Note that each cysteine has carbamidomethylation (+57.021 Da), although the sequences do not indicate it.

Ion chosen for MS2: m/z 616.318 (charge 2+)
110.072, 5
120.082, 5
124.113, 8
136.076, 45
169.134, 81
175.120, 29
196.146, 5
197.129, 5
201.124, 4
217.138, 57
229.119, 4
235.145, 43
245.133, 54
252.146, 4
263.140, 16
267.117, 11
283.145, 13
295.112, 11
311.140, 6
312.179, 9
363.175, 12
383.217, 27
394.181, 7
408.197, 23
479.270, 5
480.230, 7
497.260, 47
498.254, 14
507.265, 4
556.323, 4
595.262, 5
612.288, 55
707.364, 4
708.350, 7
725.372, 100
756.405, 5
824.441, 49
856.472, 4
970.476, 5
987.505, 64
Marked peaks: 175.120 y1 +R | 312.179 y2 +H | 383.217 y3 +A | 497.260 y4 +N | 612.288 y5 +N(deam) | 725.372 y6 +I | 824.441 y7 +V | 987.505 y8 +Y | 245.133 b2 +LM | 408.197 b3 +Y | 507.265 b4 +V | 480.230 y4-NH3 | 595.262 y5-NH3 | 708.350 y6-NH3 | 970.476 y8-NH3 | 217.138 a2 | 479.270 a4 | 201.124 int. IN(deam)-CO | 229.119 int. IN(deam) | 235.145 int. YV-CO | 263.140 int. YV | 267.117 int. MY-CO | 295.112 int. MY | 394.181 int. MYV | 110.072 Imm-H | 136.076 Imm-Y
Top candidate: LMYVIN(deam)NAHR
Confidence: 95%
Mods: deamidation on N6
Elemental formula: C54H86N16O15S
Species: Homo sapiens
Measured neutral mass: 1230.621 Da
Residues whose order the peaks leave open: L1-M2

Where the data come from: Sample species: Homo sapiens. The sample was digested using trypsin. These are HCD spectra.